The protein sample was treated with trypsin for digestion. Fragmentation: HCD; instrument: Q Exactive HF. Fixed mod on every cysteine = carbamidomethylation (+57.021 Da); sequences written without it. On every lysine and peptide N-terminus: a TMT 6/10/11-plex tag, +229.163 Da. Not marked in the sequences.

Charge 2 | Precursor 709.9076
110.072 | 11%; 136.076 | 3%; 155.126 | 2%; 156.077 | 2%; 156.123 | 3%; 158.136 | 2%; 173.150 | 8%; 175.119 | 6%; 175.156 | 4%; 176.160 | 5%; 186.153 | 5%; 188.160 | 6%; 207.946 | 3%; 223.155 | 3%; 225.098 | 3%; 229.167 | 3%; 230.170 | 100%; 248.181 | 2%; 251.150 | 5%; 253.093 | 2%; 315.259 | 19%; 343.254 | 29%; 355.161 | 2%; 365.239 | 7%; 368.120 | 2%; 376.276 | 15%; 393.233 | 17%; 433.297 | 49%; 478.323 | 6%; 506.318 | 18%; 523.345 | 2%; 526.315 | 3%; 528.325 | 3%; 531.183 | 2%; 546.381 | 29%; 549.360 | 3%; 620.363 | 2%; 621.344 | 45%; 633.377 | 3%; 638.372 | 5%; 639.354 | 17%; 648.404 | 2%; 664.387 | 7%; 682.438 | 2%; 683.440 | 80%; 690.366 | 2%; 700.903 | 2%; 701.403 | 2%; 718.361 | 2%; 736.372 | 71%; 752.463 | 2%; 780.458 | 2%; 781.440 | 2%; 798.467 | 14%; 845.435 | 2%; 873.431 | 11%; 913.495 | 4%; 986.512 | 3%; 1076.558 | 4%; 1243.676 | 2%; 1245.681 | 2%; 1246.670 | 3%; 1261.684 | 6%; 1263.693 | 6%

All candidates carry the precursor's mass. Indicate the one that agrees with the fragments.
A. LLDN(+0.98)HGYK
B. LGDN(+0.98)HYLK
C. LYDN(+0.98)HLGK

Choice C, LYDN(+0.98)HLGK. b and y ions matched to peaks: 3 for A, 3 for B and 13 for C.

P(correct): 99%
Peak assignments: immonium H 110.072, immonium Y 136.076, internal HL-CO 223.155, internal N(+0.98)H-CO 225.098, tag ion 230.170, internal HL 251.150, internal N(+0.98)H 253.093, a_1 315.259, b_1 343.254, internal DN(+0.98)H 368.120, y_1 376.276, y_2 433.297, a_2 478.323, b_2 506.318, internal YDN(+0.98)H 531.183, y_3 546.381, b_3 621.344, y_4 683.440, precursor-H2O++ 700.903, precursor-H2O++ M+1 701.403, b_4-H2O 718.361, b_4 736.372, y_5-NH3 781.440, y_5 798.467, a_5 845.435, b_5 873.431, y_6 913.495, b_6 986.512, y_7 1076.558